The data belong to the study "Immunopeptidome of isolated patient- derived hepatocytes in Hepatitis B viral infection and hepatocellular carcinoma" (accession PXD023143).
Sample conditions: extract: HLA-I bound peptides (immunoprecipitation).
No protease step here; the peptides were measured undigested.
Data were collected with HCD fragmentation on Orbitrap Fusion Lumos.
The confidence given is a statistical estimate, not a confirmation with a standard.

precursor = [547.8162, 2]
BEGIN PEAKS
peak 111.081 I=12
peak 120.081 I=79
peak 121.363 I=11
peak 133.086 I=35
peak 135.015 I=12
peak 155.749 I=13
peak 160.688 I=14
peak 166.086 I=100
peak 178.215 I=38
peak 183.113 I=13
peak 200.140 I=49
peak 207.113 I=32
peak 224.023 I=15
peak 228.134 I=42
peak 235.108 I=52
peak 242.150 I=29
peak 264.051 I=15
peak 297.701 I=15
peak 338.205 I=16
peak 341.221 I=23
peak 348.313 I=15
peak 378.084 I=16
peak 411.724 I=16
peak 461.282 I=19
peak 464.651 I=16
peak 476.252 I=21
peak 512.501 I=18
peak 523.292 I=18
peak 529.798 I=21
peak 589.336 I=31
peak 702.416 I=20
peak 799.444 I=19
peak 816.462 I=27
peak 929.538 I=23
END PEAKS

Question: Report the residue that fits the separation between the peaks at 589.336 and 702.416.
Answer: Measured gap 113.080 versus residue mass 113.084: a match to leucine or isoleucine (L/I).

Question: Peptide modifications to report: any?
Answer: No modification to report.

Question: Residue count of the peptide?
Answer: Its length is 9 residues.

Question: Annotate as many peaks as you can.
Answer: 120.081 = Imm-F, 166.086 = y1, 200.140 = internal-LN-CO, 207.113 = a2, 228.134 = internal-LN, 235.108 = b2, 242.150 = internal-LQ, 341.221 = internal-LLN, 476.252 = b4, 589.336 = b5, 702.416 = b6, 816.462 = b7

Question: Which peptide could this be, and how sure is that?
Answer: AYLQLLNLF
Confidence: 0.98
Could also be: none